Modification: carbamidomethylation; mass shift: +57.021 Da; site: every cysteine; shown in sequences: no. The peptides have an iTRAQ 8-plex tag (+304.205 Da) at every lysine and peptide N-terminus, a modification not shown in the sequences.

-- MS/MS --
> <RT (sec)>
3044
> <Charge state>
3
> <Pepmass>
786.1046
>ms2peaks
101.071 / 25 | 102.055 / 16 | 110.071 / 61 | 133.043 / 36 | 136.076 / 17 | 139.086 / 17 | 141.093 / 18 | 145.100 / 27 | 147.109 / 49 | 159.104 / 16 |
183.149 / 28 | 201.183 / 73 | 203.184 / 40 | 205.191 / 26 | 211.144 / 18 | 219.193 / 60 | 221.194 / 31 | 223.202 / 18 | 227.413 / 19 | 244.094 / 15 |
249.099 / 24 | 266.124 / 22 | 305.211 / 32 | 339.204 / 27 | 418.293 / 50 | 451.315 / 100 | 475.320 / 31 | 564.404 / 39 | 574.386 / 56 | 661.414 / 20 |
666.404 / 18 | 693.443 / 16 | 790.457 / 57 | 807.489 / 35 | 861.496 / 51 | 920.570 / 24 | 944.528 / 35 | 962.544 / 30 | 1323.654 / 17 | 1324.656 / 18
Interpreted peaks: y1 at 451.32, b5 at 790.46, b3 at 574.39, b6 at 861.50, b1 at 418.29, y2 at 564.40, C(cam) immonium at 133.04, y4 at 807.49, b7-H2O at 944.53, intact tag at 305.21, b2 at 475.32, b7 at 962.54, y5 at 920.57, b4 at 661.41, b10 iso1 at 1324.66, b10 at 1323.65, y3 at 693.44, E immonium at 102.06, int NE at 244.09
Proposed sequence: LGVSEATCSNILNEIK
Confidence in the match: 0.99
Competing matches: none close
Molecular formula: C87[13C]14H174N26[15N]2O33S; Theoretical neutral mass: 2355.2929 Da; Error: -0.4 ppm; Explained intensity: 52%; Bonds covered: 13 of 15; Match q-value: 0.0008; Order taken from the database: C8-N10

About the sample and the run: Species of origin: Capra hircus. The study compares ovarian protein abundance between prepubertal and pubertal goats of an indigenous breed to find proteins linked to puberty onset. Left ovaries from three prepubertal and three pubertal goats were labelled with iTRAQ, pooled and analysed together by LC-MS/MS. The digestion used trypsin. The spectra were recorded on Q Exactive HF.